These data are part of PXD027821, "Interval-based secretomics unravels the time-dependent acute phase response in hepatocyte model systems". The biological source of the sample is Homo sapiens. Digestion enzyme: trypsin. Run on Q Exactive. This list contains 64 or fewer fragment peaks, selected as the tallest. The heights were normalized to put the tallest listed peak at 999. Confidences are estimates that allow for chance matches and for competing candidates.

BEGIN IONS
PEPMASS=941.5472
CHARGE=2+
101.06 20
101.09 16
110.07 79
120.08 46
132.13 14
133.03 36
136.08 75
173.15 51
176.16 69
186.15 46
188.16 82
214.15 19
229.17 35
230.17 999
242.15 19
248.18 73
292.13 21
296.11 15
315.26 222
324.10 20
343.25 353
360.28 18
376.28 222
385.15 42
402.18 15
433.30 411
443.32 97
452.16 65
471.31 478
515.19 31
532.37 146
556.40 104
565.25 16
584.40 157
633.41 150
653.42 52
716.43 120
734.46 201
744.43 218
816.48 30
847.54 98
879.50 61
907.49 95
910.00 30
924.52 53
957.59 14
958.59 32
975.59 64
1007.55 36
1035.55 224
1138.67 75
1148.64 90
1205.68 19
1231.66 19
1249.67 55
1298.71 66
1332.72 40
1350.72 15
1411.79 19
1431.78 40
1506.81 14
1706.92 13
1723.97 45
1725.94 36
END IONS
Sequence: [TMT6plex]-LQLC[Carbamidomethyl]YQLTTVGK[TMT6plex], confident
Elemental formula: C79[13C]8H146N18[15N]2O23S; Calculated monoisotopic mass: 1881.0800 Da; Share of listed intensity explained: 83%; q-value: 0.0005; From protein: Coatomer subunit alpha (COPA, P53621); Observed mass: 1881.080 Da
Marked peaks:
136.08,imm(Y)
214.15,int(QL-CO)
230.17,intact tag
242.15,int(QL)
292.13,int(YQ)
296.11,int(C[Carbamidomethyl]Y-CO)
315.26,a1
324.10,int(C[Carbamidomethyl]Y)
343.25,b1
376.28,y1
402.18,int(QLC[Carbamidomethyl])
433.30,y2
443.32,a2
452.16,int(C[Carbamidomethyl]YQ)
471.31,b2
532.37,y3
556.40,a3
584.40,b3
633.41,y4
716.43,a4
734.46,y5
744.43,b4
847.54,y6
879.50,a5
907.49,b5
957.59,y7-H2O
958.59,y7-NH3
1007.55,a6
1035.55,b6
1138.67,y8
1148.64,b7
1231.66,b8-H2O
1249.67,b8
1298.71,y9
1332.72,b9-H2O
1350.72,b9
1411.79,y10
1431.78,b10-H2O
1506.81,b11